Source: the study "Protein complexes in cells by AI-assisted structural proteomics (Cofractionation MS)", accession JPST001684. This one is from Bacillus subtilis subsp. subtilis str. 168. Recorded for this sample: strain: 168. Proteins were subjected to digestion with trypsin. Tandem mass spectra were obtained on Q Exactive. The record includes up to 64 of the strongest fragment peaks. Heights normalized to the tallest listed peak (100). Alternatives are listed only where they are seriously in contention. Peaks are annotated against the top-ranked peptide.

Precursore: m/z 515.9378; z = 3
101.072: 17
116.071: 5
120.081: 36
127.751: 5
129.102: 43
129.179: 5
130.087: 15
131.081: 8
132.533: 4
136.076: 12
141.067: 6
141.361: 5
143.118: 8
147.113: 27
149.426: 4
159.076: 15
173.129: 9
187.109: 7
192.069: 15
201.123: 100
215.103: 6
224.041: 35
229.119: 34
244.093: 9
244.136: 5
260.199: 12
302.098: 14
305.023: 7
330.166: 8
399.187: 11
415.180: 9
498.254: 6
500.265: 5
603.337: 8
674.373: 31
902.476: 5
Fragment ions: {"101.072": "imm. Q", "129.102": "y1-18", "130.087": "y1-17", "147.113": "y1", "187.109": "int(SV)", "201.123": "a2", "229.119": "b2", "244.093": "int(QD)", "260.199": "y2", "302.098": "int(ADD)", "330.166": "b3", "399.187": "b4-18", "415.180": "int(DIAD)", "498.254": "b5-18", "603.337": "y5", "674.373": "y6"}
Assignment: VETSVQDIADDLIK, 99%
Formula: C66H112N16O26 | Theoretical neutral mass: 1544.7934 Da | Bond coverage: 6 of 13 | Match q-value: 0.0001 | Protein: Transcription-repair-coupling factor (mfd, P37474) | Position in protein: 580-593 | Organism: Bacillus subtilis | Measured neutral mass: 1544.792 Da | Order not fixed by the main ion series: V1-E2, S4-I8, D10-L12